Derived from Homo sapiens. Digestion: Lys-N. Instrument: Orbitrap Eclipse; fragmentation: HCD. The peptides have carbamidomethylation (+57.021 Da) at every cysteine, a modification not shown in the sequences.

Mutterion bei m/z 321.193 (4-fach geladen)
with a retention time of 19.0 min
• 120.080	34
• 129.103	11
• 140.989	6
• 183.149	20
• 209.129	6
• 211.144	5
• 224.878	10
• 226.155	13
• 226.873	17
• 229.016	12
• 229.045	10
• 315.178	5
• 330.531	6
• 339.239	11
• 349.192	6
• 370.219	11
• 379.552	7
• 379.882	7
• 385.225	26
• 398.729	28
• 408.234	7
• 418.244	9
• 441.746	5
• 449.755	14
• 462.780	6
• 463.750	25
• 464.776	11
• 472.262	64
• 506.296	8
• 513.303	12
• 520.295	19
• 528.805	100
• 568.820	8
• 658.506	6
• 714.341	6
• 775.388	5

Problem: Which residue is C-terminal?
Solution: Glutamine (Q).

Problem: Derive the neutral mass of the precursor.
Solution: The value is 1280.743 Da, the product of (m/z − 1.00728) and 4.

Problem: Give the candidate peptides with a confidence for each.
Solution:
* KPLFVRHRTQ (99%)

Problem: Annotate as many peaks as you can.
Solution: y5 2+ (349.192), y6 2+ (398.729), y7 2+ (472.262), y7 3+ (315.178), y8 2+ (528.805), y9 3+ (385.225), b2 (226.155), b3 (339.239), y7-NH3 2+ (463.750), y8-NH3 2+ (520.295), y9-NH3 2+ (568.820), b2-NH3 (209.129), PL-CO internal (183.149), PL internal (211.144), F immonium (120.080)